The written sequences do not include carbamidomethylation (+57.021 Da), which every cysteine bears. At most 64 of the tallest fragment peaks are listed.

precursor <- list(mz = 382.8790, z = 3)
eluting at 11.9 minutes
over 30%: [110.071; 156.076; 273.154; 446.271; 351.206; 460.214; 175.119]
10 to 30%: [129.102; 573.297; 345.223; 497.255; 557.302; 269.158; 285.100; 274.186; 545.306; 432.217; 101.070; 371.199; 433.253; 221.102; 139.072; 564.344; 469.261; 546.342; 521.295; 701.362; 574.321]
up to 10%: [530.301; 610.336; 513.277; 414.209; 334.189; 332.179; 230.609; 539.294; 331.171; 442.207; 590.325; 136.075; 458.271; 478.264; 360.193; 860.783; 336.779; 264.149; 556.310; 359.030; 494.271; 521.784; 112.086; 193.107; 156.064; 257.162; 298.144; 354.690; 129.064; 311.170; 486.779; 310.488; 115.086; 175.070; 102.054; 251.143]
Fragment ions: [(175.119, "y1 +R"), (274.186, "y2 +V"), (345.223, "y3 +A"), (446.271, "y4 +T"), (574.321, "y5 +Q"), (486.779, "y8++ +REI"), (530.301, "y9++ +S"), (175.070, "b2 +SS"), (331.171, "b3 +R"), (460.214, "b4 +E"), (230.609, "b4++"), (573.297, "b5 +I"), (701.362, "b6 +Q"), (257.162, "y2-NH3"), (556.310, "y5-H2O"), (557.302, "y5-NH3"), (478.264, "y8-NH3++"), (521.295, "y9-H2O++"), (521.784, "y9-NH3++"), (442.207, "b4-H2O"), (432.217, "a4"), (545.306, "a5"), (101.070, "immonium Q"), (102.054, "immonium E"), (112.086, "immonium R-NH3")]
Best hit: SSREIQTAVR
Chance of being right: 0.90
Chemical formula: C46H83N17O17 | Monoisotopic mass: 1145.6153 Da | Matched intensity: 37% | Cleavages seen: 9 of 9 | Residues the ladder does not order: none

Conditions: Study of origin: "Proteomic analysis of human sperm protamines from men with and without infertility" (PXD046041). Taxonomy: Homo sapiens. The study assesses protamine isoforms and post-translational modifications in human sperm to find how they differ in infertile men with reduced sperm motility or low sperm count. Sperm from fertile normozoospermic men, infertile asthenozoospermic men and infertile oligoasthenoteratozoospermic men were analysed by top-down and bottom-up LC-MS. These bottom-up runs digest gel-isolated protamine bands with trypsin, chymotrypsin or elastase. Sample conditions: material: sperm; extract: acid-extracted protamines, gel bands of protamine 1 and 2. Enzyme: chymotrypsin. Data were collected on Orbitrap Fusion Lumos.